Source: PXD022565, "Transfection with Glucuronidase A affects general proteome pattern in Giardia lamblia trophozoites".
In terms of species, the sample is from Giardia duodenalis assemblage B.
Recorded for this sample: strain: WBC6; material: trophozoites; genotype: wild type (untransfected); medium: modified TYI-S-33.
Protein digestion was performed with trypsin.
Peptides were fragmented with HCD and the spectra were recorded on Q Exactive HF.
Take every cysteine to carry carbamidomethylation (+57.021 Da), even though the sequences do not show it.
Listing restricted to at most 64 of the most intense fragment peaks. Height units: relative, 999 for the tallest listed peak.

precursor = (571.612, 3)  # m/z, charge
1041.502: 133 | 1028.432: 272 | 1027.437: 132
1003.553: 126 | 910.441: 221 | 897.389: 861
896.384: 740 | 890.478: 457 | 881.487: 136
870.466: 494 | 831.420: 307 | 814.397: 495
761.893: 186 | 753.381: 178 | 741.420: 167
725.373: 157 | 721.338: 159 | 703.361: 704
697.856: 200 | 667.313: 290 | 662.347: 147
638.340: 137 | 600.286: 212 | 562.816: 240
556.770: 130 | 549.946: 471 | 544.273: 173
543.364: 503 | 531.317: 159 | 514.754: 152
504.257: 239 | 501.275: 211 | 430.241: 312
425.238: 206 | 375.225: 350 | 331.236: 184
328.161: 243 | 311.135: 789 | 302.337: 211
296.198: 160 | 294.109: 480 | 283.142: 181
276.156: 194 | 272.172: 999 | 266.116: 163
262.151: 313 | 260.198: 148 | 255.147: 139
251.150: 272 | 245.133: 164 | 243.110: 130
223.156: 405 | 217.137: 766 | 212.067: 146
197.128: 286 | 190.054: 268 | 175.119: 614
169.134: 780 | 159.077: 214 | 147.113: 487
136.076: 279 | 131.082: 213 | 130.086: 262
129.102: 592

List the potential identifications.
SAINQSAMNASHAPASR
Probability: 90%

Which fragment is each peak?
175.119 y1, 262.151 y2, 430.241 y4, 501.275 y5, 638.340 y6, 725.373 y7, 910.441 y9, 1041.502 y10, 556.770 y11++, 600.286 y12++, 721.338 y14++, 159.077 b2, 131.082 a2

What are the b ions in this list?
b2.

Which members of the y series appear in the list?
y1, y2, y4, y5, y6, y7, y9, y10, y11, y12 and y14.

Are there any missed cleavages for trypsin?
No missed cleavages.

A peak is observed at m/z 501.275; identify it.
The peak at m/z 501.275 is y5: the last 5 residues (APASR), charge 1+.